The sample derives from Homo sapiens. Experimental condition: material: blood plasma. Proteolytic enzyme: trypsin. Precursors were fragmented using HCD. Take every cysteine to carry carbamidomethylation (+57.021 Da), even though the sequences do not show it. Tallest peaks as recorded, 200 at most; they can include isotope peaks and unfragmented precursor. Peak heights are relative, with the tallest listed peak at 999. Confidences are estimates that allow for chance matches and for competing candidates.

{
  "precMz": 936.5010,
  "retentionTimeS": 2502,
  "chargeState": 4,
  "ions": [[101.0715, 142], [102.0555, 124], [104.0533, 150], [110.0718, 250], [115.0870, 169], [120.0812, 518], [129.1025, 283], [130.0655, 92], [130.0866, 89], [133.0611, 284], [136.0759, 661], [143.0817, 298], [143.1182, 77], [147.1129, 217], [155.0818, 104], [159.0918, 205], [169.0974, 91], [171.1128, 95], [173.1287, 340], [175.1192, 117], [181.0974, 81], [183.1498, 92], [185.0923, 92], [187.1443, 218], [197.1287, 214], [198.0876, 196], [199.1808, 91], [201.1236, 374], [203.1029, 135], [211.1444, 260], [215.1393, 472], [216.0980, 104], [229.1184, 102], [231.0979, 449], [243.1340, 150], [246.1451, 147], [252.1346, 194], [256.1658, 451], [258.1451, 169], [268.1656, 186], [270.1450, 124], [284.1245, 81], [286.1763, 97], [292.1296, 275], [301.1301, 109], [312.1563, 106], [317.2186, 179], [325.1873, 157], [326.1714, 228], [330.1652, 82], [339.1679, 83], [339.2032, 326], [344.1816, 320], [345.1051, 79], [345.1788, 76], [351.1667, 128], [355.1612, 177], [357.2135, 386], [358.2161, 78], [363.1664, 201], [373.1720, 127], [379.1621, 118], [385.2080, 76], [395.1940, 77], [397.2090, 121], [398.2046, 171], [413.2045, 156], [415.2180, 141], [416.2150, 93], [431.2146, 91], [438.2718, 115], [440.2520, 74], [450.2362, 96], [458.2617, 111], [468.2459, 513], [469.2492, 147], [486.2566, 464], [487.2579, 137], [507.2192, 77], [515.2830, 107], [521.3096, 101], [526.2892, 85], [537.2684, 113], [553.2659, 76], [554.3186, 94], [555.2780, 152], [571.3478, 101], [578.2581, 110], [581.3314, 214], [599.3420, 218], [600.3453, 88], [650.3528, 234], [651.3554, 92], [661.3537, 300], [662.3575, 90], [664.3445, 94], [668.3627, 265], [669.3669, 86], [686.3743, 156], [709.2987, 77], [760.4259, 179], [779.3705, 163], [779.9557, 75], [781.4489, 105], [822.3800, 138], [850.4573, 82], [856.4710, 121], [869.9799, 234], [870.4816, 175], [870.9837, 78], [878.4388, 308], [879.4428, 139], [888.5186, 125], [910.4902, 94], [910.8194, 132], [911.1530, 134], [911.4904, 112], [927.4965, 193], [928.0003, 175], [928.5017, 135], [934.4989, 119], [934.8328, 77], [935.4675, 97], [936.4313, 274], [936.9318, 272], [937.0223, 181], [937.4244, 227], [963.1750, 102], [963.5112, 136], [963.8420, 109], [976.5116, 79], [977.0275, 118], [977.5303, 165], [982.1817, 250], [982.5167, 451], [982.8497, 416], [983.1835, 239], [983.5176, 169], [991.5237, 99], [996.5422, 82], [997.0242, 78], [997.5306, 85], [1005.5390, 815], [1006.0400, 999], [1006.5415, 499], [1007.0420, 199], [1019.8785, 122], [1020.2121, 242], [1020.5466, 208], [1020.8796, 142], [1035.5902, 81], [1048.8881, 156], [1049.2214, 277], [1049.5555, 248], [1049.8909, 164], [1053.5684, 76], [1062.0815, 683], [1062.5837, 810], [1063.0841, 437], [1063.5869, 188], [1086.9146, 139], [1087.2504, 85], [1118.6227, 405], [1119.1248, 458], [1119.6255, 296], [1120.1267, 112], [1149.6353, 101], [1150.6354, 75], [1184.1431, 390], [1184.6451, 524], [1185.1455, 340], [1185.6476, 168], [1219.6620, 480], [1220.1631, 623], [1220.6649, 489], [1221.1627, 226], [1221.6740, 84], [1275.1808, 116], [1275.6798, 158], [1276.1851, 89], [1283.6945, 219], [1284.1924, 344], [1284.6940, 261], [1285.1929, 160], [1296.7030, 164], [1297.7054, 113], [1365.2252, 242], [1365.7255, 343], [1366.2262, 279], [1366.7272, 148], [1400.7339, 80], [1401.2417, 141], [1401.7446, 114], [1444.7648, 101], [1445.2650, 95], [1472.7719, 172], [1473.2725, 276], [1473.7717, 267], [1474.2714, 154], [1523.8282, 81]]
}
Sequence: AALTELSLGSAYQAMILGVDSKNIFNFKVSQEGLK
Confidence in the match: firm, 99%
Formula: C168H272N42O52S
Mass error: +2.6 ppm
Bonds covered: 28 of 34
Protein match: Apolipoprotein B-100 (APOB, P04114)
Protein positions: 1703-1737
Measured neutral mass: 3741.975 Da
Peak assignments: 101.07 is imm. Q; 102.06 is imm. E; 104.05 is imm. M; 115.09 is a2; 120.08 is imm. F; 129.10 is y1-H2O; 130.09 is y1-NH3; 136.08 is imm. Y; 143.08 is b2; 143.12 is internal-LG-CO; 147.11 is y1; 171.11 is internal-LG; 173.13 is internal-LS-CO; 187.14 is internal-LT-CO; 197.13 is internal-LT-H2O; 198.09 is internal-SQ-H2O; 201.12 is internal-LS; 203.10 is internal-TE-CO; 215.14 is internal-LT; 216.10 is internal-SQ; 231.10 is internal-TE; 243.13 is internal-EL; 256.17 is b3; 258.15 is internal-SLG; 268.17 is internal-ALT-H2O; 286.18 is internal-ALT; 292.13 is internal-YQ; 312.16 is internal-ELS-H2O; 317.22 is y3; 326.17 is internal-LTE-H2O; 330.17 is internal-ELS; 339.20 is b4-H2O; 344.18 is internal-LTE; 345.18 is internal-SLGS; 357.21 is b4; 358.22 is internal-MIL; 363.17 is internal-AYQ; 379.16 is internal-GSAY; 385.21 is internal-LGVD; 415.22 is internal-ALTE; 431.21 is internal-TELS; 458.26 is a5; 468.25 is b5-H2O; 469.25 is b5-H2O isotope; 486.26 is b5; 487.26 is b5 isotope; 571.35 is a6; 581.33 is b6-H2O; 599.34 is b6; 600.35 is b6 isotope; 661.35 is y6; 662.36 is y6 isotope; 668.36 is b7-H2O; 669.37 is b7-H2O isotope; 686.37 is b7; 760.43 is y7; 781.45 is b8-H2O; 869.98 is y15++; 870.48 is y15++ isotope; 870.98 is y15++ 2nd isotope; 888.52 is y8; 910.49 is y24+++; 910.82 is y24+++ isotope; 911.15 is y24+++ 2nd isotope; 911.49 is y24+++ 3rd isotope; 927.50 is y16++; 928.00 is y16++ isotope; 928.50 is y16++ 2nd isotope; 963.18 is y26+++; 963.51 is y26+++ isotope; 963.84 is y26+++ 2nd isotope; 977.03 is y17++; 977.53 is y17++ isotope; 982.18 is y27+++; 982.52 is y27+++ isotope; 982.85 is y27+++ 2nd isotope; 983.18 is y27+++ 3rd isotope; 996.54 is b11-H2O; 997.02 is y18-NH3++; 997.53 is y18-NH3++ isotope; 1005.54 is y18++; 1006.04 is y18++ isotope; 1006.54 is y18++ 2nd isotope; 1007.04 is y18++ 3rd isotope; 1019.88 is y28+++; 1020.21 is y28+++ isotope; 1020.55 is y28+++ 2nd isotope; 1020.88 is y28+++ 3rd isotope; 1035.59 is y9; 1048.89 is y29+++; 1049.22 is y29+++ isotope; 1049.56 is y29+++ 2nd isotope; 1049.89 is y29+++ 3rd isotope; 1053.57 is y19-NH3++; 1062.08 is y19++; 1062.58 is y19++ isotope; 1063.08 is y19++ 2nd isotope; 1063.59 is y19++ 3rd isotope; 1118.62 is y20++; 1119.12 is y20++ isotope; 1119.63 is y20++ 2nd isotope; 1120.13 is y20++ 3rd isotope; 1149.64 is y10; 1150.64 is y10 isotope; 1184.14 is y21++; 1184.65 is y21++ isotope; 1185.15 is y21++ 2nd isotope; 1185.65 is y21++ 3rd isotope; 1219.66 is y22++; 1220.16 is y22++ isotope; 1220.66 is y22++ 2nd isotope; 1221.16 is y22++ 3rd isotope; 1275.18 is y23-NH3++; 1275.68 is y23-NH3++ isotope; 1276.19 is y23-NH3++ 2nd isotope; 1283.69 is y23++; 1284.19 is y23++ isotope; 1284.69 is y23++ 2nd isotope; 1285.19 is y23++ 3rd isotope; 1296.70 is y11; 1297.71 is y11 isotope; 1365.23 is y24++; 1365.73 is y24++ isotope; 1366.23 is y24++ 2nd isotope; 1366.73 is y24++ 3rd isotope; 1400.73 is y25++; 1401.24 is y25++ isotope; 1401.74 is y25++ 2nd isotope; 1472.77 is y27++; 1473.27 is y27++ isotope; 1473.77 is y27++ 2nd isotope; 1474.27 is y27++ 3rd isotope; 1523.83 is y13